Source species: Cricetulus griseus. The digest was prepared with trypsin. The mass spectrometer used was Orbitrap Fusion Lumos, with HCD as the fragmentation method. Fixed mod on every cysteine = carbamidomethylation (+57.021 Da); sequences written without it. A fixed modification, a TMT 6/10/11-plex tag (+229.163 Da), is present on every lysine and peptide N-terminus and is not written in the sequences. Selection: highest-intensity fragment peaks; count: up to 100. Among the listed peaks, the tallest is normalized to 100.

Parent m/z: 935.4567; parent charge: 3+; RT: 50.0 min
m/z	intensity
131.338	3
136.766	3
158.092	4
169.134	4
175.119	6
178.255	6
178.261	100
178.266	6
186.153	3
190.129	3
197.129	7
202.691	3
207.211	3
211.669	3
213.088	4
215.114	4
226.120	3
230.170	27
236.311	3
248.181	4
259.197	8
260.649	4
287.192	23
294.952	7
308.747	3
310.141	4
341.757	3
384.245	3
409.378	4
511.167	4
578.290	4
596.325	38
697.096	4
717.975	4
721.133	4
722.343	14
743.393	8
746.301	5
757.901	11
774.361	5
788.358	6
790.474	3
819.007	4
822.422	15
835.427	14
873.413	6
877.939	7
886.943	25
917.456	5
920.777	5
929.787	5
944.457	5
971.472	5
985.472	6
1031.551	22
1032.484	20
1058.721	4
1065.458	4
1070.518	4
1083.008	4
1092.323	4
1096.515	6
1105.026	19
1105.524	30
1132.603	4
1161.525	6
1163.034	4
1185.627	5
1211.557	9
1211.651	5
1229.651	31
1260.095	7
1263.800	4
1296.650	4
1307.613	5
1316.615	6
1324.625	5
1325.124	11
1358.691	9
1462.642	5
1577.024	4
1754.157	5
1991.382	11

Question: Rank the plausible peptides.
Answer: GPPDFSSDEEREPTPVLGSGTSTGR, very strong, 99%

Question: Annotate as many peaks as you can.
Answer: 158.092 = y1-NH3; 169.134 = internal PV-CO; 175.119 = y1; 197.129 = internal PV; 213.088 = internal PD; 215.114 = y2-NH3; 230.170 = cleaved tag; 259.197 = a1; 287.192 = b1; 310.141 = internal PPD; 384.245 = b2; 578.290 = y6; 596.325 = b4; 722.343 = y8; 743.393 = b5; 757.901 = y15++; 788.358 = b12++; 822.422 = y16++; 835.427 = y9; 877.939 = y17-H2O++; 886.943 = y17++; 917.456 = b7; 929.787 = prec-NH3+++; 944.457 = y18++; 985.472 = b16++; 1031.551 = y11; 1032.484 = b8; 1070.518 = b18++; 1096.515 = y21-NH3++; 1105.026 = y21++; 1105.524 = b19-NH3++; 1132.603 = y12; 1161.525 = b9; 1229.651 = y13; 1358.691 = y14

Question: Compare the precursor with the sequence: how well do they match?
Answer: Expected m/z 935.4561; deviation +0.7 ppm.

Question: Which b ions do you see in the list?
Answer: b1, b2, b4, b5, b7, b8, b9, b12, b16 and b18.

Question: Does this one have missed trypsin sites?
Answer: 1 missed: after R11.

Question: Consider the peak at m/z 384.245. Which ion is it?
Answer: The peak at m/z 384.245 belongs to b2, i.e. the first 2 residues (GP), charge 1+.